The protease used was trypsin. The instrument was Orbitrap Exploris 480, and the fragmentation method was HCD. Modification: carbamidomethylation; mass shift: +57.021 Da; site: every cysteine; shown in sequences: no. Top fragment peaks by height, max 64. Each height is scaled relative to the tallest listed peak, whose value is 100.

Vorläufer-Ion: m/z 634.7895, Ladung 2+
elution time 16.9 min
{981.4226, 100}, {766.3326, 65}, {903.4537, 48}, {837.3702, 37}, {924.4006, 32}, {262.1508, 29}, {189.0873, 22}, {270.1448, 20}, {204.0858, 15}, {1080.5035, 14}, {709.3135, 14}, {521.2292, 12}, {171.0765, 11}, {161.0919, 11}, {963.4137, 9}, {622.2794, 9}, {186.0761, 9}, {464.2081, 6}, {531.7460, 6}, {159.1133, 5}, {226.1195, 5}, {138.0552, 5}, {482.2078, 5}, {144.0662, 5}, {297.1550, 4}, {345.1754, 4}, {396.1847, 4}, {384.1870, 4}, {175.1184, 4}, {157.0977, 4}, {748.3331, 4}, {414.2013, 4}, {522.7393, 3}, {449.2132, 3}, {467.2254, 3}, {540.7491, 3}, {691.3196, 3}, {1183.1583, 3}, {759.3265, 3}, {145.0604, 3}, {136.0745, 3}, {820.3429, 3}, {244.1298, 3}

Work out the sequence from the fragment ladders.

The precursor at m/z 634.7895, charge 2+, has a neutral mass of 1267.564 Da.

y ladder from the C-terminus, baseline water + proton = 19.018:
y1 175.1184: +156.1006 = R
y2 262.1508: +87.0324 = S
y4 464.2081: +202.0573 = a gap consistent with D + S
y5 521.2292: +57.0211 = G
y6 622.2794: +101.0502 = T
y7 709.3135: +87.0341 = S
y8 766.3326: +57.0191 = G
y9 837.3702: +71.0376 = A
y10 924.4006: +87.0304 = S
y11 981.4226: +57.0220 = G
y12 1080.5035: +99.0809 = V
Remainder from the last y ion to MH+: 188.07 = a gap consistent with G + M, or S + T

Series: b; read from: N-terminus; start: a proton (1.007):
b2 189.0873: +188.0800 = a gap consistent with G + M, or S + T
b(n) 345.1754: +156.0881 = a gap consistent with R, or G + V

Sequence with mass gaps: [188.0800]VGSAGSTG[202.0573]SR.

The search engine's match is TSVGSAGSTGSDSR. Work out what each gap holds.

TS accounts for the 188.0800 gap (calc. 188.080).
SD accounts for the 202.0573 gap (calc. 202.059).
Total: 1267.564 Da calculated, 1267.564 Da from the precursor.

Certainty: 0.99
Ions assigned:
mz,ion
145.06,internal GS
157.10,internal VG
161.09,a2
171.08,b2-18
175.12,y1
189.09,b2
226.12,internal SVG-18
244.13,internal SVG
262.15,y2
270.14,b3-18
345.18,b4
414.20,b5-18
464.21,y4
482.21,y11-18(2+)
521.23,y5
531.75,y12-18(2+)
540.75,y12(2+)
622.28,y6
709.31,y7
766.33,y8
820.34,y9-17
837.37,y9
924.40,y10
963.41,y11-18
981.42,y11
1080.50,y12